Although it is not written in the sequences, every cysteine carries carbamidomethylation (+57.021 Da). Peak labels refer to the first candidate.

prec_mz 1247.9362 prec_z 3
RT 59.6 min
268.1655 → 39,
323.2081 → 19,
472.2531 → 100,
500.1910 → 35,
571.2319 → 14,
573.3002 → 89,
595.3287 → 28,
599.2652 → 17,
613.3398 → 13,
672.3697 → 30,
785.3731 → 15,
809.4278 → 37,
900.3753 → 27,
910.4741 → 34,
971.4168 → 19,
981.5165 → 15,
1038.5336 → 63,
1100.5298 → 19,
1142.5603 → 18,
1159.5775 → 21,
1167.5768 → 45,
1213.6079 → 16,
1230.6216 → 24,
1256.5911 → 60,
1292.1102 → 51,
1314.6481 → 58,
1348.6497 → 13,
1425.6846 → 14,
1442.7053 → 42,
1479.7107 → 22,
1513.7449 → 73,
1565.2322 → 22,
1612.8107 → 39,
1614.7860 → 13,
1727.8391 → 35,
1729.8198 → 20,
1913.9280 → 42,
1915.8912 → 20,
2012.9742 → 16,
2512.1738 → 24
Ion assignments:
  472.25 y4
  573.30 y5
  672.37 y6
  809.43 y7
  910.47 y8
  981.52 y9
  1038.53 y10
  1167.58 y11
  1314.65 y12
  1442.71 y13
  1513.74 y14
  1612.81 y15
  1727.84 y16
  1913.93 y17
  2012.97 y18
  2512.17 y23
  1256.59 y23(2+)
  1292.11 y24(2+)
  1348.65 y25(2+)
  1565.23 y29(2+)
  268.17 b3
  613.34 b6
  1159.58 b11
  1230.62 b12
  1614.79 b16
  1729.82 b17
  1425.68 y13-NH3
  595.33 b6-H2O
  1142.56 b11-NH3
  599.27 internal PTDADV
Candidate: GPLMTLGDFNIAPTDADVWDVAQFEGATHVTPAER, probability 99%
Modifications: none
Calculated mass: 3740.7781 Da
Bonds covered: 21 of 34
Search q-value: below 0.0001
Protein's organism: Frankia alni
Observed mass: 3740.787 Da

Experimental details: The specimen is from Frankia alni ACN14a. Proteins briefly run into SDS-PAGE, excised as a single band, trypsin-digested; peptides analysed by nanoLC-MS/MS on a Q Exactive HF. Cleavage enzyme: trypsin.